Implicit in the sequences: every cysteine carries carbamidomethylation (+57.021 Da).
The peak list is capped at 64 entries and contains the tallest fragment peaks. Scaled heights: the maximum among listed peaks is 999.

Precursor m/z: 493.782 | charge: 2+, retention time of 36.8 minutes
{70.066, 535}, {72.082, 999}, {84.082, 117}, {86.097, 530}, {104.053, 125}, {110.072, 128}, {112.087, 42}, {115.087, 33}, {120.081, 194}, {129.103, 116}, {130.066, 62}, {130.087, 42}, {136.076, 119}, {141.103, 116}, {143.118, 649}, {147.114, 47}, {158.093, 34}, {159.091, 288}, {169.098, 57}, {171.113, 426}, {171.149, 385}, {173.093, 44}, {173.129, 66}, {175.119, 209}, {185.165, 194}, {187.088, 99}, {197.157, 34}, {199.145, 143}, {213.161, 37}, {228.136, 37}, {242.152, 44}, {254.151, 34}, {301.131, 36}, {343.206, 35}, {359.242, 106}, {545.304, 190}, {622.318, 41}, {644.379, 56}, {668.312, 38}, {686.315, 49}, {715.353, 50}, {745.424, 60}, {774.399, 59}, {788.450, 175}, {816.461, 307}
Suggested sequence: AVATVADLAR [90%]
Modifications: none
Elemental formula: C42H75N13O14
Intensity explained: 51%
Bond coverage: 6 of 9
Measured neutral mass: 985.549 Da
Peak assignments:
- immonium V, 72.082
- a2, 143.118
- immonium L/I, 86.097
- b2, 171.113
- y8, 816.461
- y1, 175.119
- y5, 545.304
- y3, 359.242
- y7, 745.424
- y6, 644.379
- int. AT, 173.093
- b3, 242.152
- immonium R-NH3, 112.087
- y1-NH3, 158.093

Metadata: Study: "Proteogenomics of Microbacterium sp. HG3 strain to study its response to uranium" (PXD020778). Source organism: Microbacterium sp. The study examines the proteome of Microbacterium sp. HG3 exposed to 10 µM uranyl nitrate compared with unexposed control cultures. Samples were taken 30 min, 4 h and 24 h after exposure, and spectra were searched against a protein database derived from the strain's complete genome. The sample: strain: HG3. The protein sample was treated with trypsin for digestion. Analysis was carried out on Q Exactive HF.